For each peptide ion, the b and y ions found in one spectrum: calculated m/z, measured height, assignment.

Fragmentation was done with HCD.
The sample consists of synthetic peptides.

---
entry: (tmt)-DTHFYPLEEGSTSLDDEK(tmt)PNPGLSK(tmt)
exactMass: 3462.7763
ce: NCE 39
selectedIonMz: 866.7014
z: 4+
mz: [292.156,365.690,365.737,376.276,446.245,447.221,463.308,495.748,552.290,576.392,583.304,616.811,633.413,649.913,681.332,709.843,714.435,730.372,730.466,771.948,829.462,844.509,886.004,893.435,929.520,941.562,980.044,1023.560,1052.070,1116.592,1181.113]
intensity: [51,64,7,20,19,54,29,11,6,10,100,5,11,21,5,4,30,50,43,21,13,5,6,62,19,41,12,9,16,6,13]
annotation: ["b_3++","b_4++","y_5++","y_1+","b_2+","b_5++","y_2+","b_6++","b_7++","y_3+","b_3+","b_8++","y_4+","y_8++","b_9++","b_10++","y_9++","b_4+","y_5+","y_10++","y_11++","y_6+","y_12++","b_5+","y_13++","y_7+","y_14++","y_15++","y_16++","y_17++","y_18++"]

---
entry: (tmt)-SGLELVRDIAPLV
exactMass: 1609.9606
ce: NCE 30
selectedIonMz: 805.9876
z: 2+
mz: [231.170,317.202,328.223,374.224,399.260,487.308,492.806,550.319,606.861,616.350,642.380,690.906,729.434,747.448,783.472,828.503,995.625,1124.667,1283.752]
intensity: [15,20,100,10,14,12,9,45,19,27,33,8,19,10,12,13,9,5,12]
annotation: ["y_2+","b_1+","y_3+","b_2+","y_4+","b_3+","b_7++","b_8++","b_9++","b_4+","b_10++","b_11++","b_5+","b_12++","y_7+","b_6+","y_9+","y_10+","b_10+"]

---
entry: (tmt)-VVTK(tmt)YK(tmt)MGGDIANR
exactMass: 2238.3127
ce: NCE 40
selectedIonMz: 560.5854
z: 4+
mz: [175.119,289.162,329.239,360.199,428.307,443.810,469.649,473.283,513.330,525.342,529.355,532.337,551.344,570.996,588.310,589.686,595.829,604.678,627.381,637.701,645.331,651.060,677.361,689.074,702.353,833.393,855.990,884.026,906.514,940.568,956.048]
intensity: [70,5,32,9,11,9,11,69,5,3,4,4,4,2,2,100,4,5,12,12,3,10,5,15,11,9,1,3,3,1,8]
annotation: ["y_1+","y_2+","b_1+","y_3+","b_2+","b_4++","b_6+++","y_4+","b_7+++","b_5++","b_3+","b_8+++","b_9+++","y_11+++","y_5+","b_10+++","y_9++","y_12+++","b_11+++","y_13+++","y_6+","b_12+++","y_10++","b_13+++","y_7+","y_8+","y_11++","b_10++","y_12++","b_11++","y_13++"]

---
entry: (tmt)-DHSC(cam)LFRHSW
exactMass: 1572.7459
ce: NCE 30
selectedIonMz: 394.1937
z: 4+
mz: [205.097,241.632,285.148,292.129,345.197,365.163,366.682,382.529,410.526,421.705,423.224,428.215,429.188,457.226,482.256,495.239,503.240,546.756,569.288,573.290,585.289,641.819,729.319,732.358,842.403,845.442,989.471]
intensity: [58,92,26,41,100,42,4,31,5,17,8,62,4,100,63,5,14,24,13,80,8,19,5,13,4,8,3]
annotation: ["y_1+","b_2++","b_3++","y_2+","b_1+","b_4++","y_5++","b_7+++","y_9+++","b_5++","y_6++","b_8+++","y_3+","b_9+++","b_2+","b_6++","y_7++","y_8++","b_3+","b_7++","y_4+","b_8++","b_4+","y_5+","b_5+","y_6+","b_6+"]

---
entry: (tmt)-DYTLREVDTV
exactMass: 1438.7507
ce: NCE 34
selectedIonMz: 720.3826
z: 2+
mz: [118.086,219.134,345.197,439.750,504.272,508.260,553.806,609.308,611.319,661.843,718.373,722.392,831.457,932.505,1095.568]
intensity: [1,5,16,9,8,4,5,11,100,6,1,7,1,2,8]
annotation: ["y_1+","y_2+","b_1+","b_5++","b_6++","b_2+","b_7++","b_3+","b_8++","b_9++","y_6+","b_4+","y_7+","y_8+","y_9+"]

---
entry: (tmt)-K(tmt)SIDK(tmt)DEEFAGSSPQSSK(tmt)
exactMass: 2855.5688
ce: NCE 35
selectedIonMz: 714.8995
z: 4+
mz: [232.158,294.218,337.734,339.703,376.276,388.229,394.276,431.745,451.789,458.957,463.308,501.971,544.985,550.340,587.428,594.008,617.687,630.418,636.694,665.705,678.398,687.932,694.716,752.453,769.753,775.451,787.544,816.974,862.483,890.508,902.571,926.027,949.515,954.538,978.010,998.054,1006.537,1041.570,1077.574]
intensity: [3,1,2,2,23,34,1,3,9,20,35,8,23,100,5,22,21,2,29,17,31,22,11,7,1,50,1,24,5,16,12,16,4,25,1,19,7,14,2]
annotation: ["y_2++","b_1++","b_2++","y_4++","y_1+","y_5++","b_3++","y_6++","b_4++","b_6+++","y_2+","b_7+++","b_8+++","y_3+","b_1+","b_9+++","b_10+++","b_5++","b_11+++","b_12+++","y_4+","b_6++","b_13+++","b_7++","b_15+++","y_5+","b_3+","b_8++","y_6+","b_9++","b_4+","b_10++","y_7+","b_11++","y_14++","b_12++","y_8+","b_13++","y_9+"]

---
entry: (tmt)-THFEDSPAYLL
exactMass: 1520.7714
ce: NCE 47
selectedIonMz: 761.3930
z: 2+
mz: [132.102,245.186,331.218,430.211,468.277,473.727,522.253,615.345,744.388,859.415,946.447,1043.500,1114.537]
intensity: [2,5,30,41,100,18,6,18,12,29,11,2,1]
annotation: ["y_1+","y_2+","b_1+","b_5++","b_2+","b_6++","b_7++","b_3+","b_4+","b_5+","b_6+","b_7+","b_8+"]

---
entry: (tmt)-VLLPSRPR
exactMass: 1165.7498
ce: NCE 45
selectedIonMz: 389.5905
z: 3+
mz: [175.119,272.172,306.682,329.239,363.224,442.323,515.305,555.407,612.358,725.442,838.526]
intensity: [27,22,8,100,2,38,2,5,9,2,1]
annotation: ["y_1+","y_2+","y_5++","b_1+","y_6++","b_2+","y_4+","b_3+","y_5+","y_6+","y_7+"]

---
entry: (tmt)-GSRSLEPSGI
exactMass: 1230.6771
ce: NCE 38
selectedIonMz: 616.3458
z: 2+
mz: [132.102,189.123,276.155,287.192,365.724,373.208,429.738,430.245,478.772,502.251,522.288,530.325,550.799,617.357,730.441,858.468,859.484,945.500,1043.568,1100.590]
intensity: [7,11,12,3,9,54,4,100,18,2,19,3,25,4,2,1,15,2,2,2]
annotation: ["y_1+","y_2+","y_3+","b_1+","b_5++","y_4+","y_8++","b_6++","b_7++","y_5+","b_8++","b_3+","b_9++","b_4+","b_5+","y_8+","b_6+","y_9+","b_8+","b_9+"]

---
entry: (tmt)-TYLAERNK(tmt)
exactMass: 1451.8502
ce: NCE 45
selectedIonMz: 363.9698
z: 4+
mz: [323.714,331.218,376.276,388.235,423.753,480.295,490.319,494.281]
intensity: [15,6,71,11,41,16,62,100]
annotation: ["y_3++","b_1+","y_1+","y_4++","y_5++","y_6++","y_2+","b_2+"]

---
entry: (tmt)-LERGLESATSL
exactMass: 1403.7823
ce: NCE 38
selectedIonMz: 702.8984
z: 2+
mz: [132.102,219.134,320.182,343.254,399.755,464.277,472.297,507.793,543.311,593.835,637.351,798.503,927.546,933.500,1014.578,1062.543,1085.615,1186.663,1273.695]
intensity: [44,100,11,25,9,60,18,52,51,53,32,2,9,5,8,6,10,5,1]
annotation: ["y_1+","y_2+","y_3+","b_1+","b_5++","b_6++","b_2+","b_7++","b_8++","b_9++","b_10++","b_5+","b_6+","y_9+","b_7+","y_10+","b_8+","b_9+","b_10+"]

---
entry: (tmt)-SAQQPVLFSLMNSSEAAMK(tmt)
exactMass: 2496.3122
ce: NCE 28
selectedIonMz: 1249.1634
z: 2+
mz: [376.276,516.298,644.357,840.478,953.562,1100.630]
intensity: [25,25,100,25,25,25]
annotation: ["y_1+","b_3+","b_4+","b_6+","b_7+","b_8+"]

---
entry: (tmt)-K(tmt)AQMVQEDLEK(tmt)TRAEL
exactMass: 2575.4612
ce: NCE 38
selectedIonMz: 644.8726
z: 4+
mz: [132.102,294.218,329.736,393.766,459.286,473.798,488.283,508.820,538.319,572.849,587.428,589.330,594.861,637.371,652.375,663.387,694.884,697.069,716.896,751.426,780.925,815.947,830.459,895.980,917.564,995.527,1075.631]
intensity: [7,18,13,53,52,19,3,40,31,38,8,7,100,21,15,14,91,6,7,6,16,7,15,10,6,8,4]
annotation: ["y_1+","b_1++","b_2++","b_3++","b_4++","y_6++","y_4+","b_5++","y_7++","b_6++","b_1+","y_5+","y_8++","b_7++","y_9++","b_11+++","b_8++","b_12+++","y_10++","b_9++","y_11++","b_10++","y_12++","y_13++","b_4+","y_15++","y_7+"]

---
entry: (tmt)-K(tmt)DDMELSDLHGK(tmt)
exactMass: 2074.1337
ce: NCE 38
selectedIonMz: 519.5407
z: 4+
mz: [285.682,294.218,342.224,351.731,376.276,399.737,409.245,433.297,443.253,474.765,499.795,539.286,548.289,570.356,595.828,629.837,639.344,683.440,687.350,696.858,753.400]
intensity: [56,1,15,12,8,1,27,91,1,6,1,29,1,16,12,2,7,1,1,100,7]
annotation: ["y_3++","b_1++","y_4++","b_2++","y_1+","y_5++","b_3++","y_2+","y_6++","b_4++","y_7++","b_5++","b_10+++","y_3+","b_6++","y_9++","b_7++","y_4+","y_10++","b_8++","b_9++"]